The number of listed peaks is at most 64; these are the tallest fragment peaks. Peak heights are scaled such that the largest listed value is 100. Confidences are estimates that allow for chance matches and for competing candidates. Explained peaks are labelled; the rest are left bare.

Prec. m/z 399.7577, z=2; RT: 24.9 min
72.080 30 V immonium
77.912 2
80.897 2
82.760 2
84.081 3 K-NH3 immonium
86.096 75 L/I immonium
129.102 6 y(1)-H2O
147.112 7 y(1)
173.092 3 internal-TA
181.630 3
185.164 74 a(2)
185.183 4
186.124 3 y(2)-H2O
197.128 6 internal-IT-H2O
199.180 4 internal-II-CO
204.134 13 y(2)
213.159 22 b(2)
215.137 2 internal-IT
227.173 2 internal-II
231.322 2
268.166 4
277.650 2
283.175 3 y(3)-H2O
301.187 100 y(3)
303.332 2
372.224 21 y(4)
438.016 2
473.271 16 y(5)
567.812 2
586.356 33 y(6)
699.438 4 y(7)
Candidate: VIITAPGK
Probability: 0.50
Other candidates: VLITAPGK - 0.50

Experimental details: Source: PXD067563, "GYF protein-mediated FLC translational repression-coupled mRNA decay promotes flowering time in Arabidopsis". Biological source: Arabidopsis thaliana. The sample: material: seedlings; time: 1 week old; genotype: wild type; treatment: GFP-Trap pull-down; extract: GFP-Trap immunoprecipitate, on-bead digest. Digestion: trypsin. The instrument was Orbitrap Eclipse, and the fragmentation method was HCD.